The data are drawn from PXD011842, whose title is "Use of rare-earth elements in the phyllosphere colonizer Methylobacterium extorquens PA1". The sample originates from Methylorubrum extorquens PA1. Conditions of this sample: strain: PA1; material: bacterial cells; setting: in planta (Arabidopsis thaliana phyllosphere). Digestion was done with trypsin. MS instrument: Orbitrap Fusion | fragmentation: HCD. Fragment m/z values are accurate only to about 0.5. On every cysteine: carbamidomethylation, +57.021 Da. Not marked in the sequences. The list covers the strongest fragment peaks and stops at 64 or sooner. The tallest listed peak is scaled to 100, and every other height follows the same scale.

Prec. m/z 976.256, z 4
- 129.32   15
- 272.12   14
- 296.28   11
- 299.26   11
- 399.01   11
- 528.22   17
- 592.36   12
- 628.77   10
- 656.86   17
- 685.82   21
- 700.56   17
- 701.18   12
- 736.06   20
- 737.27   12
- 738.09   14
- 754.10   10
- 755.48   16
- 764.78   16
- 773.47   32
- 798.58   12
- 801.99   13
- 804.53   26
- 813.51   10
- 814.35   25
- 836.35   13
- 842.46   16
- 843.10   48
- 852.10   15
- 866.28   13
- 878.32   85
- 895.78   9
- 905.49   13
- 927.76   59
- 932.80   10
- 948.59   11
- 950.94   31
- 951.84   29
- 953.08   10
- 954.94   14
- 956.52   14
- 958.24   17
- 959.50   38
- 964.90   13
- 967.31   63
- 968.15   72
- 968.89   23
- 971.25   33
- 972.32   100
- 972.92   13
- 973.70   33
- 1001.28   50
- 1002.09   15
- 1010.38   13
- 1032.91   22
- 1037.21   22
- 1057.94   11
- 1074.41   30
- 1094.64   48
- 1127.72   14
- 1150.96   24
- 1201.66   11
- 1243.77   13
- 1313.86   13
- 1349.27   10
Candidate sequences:
#1 KTTAEEIWNDTQGQLDAFVAGVGTGGTVTGVGEVLKPR: almost certain
Elemental formula: C170H273N47O58
Explained intensity: 29%
Backbone bonds with an ion: 12 of 37
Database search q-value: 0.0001
Measured neutral mass: 3900.995 Da
Identified fragments: 272.12 is y2+; 798.58 is y7+; 656.86 is y13++; 736.06 is y15++; 842.46 is y18++; 878.32 is y19++; 927.76 is y20++; 1001.28 is y21++; 1150.96 is y24++; 773.47 is b7+; 959.50 is b8+; 738.09 is b13++; 801.99 is b14++; 1074.41 is b19++